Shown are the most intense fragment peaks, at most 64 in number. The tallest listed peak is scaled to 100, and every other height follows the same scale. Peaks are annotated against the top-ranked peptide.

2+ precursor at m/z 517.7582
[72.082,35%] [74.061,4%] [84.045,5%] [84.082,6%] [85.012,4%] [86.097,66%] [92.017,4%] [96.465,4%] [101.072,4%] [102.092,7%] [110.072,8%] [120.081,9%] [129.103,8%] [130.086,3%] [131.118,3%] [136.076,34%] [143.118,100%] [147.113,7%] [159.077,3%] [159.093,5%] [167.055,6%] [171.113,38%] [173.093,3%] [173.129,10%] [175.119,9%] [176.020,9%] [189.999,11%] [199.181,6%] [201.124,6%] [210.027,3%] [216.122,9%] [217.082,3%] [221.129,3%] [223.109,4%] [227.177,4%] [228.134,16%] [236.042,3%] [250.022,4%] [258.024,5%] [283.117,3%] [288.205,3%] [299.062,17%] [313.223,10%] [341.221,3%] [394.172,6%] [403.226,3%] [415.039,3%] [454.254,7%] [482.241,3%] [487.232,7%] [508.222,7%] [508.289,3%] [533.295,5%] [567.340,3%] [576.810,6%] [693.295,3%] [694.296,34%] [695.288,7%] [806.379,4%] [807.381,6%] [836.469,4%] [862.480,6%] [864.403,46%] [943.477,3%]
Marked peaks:
y1	147.113
y3	394.172
y4	508.222
y5	694.296
y6	807.381
y7	864.403
y8(2+)	482.241
b2	171.113
b3	228.134
b4	341.221
y1-H2O	129.103
y1-NH3	130.086
a2	143.118
a4	313.223
immonium V	72.082
immonium K-NH3	84.082
immonium L/I	86.097
immonium W	159.093
Shortlist:
- AVGIWNC[+57.0215]SK [very strong, 99%]
Mods: carbamidomethylation on C7
Mass error: +0.3 ppm
Bonds covered: 7 of 8
From protein: 60S ribosomal protein L37a (WBGene00304365, A0A8R1V7B1)
Neutral mass: 1033.502 Da

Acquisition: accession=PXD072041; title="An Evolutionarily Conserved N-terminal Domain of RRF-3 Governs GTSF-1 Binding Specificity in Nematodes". Species listed for the study: Caenorhabditis briggsae and Pristionchus pacificus. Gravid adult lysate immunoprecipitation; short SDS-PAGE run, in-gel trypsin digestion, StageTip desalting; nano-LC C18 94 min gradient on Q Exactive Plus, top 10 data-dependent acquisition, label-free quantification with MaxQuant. Conditions of this sample: material: whole animals (gravid adults); genotype: wild type; treatment: IgG control (rabbit IgG); time: adult; extract: immunoprecipitation. Enzymatic digestion was performed using trypsin. For these measurements the instrument was Q Exactive Plus and fragmentation was done by HCD.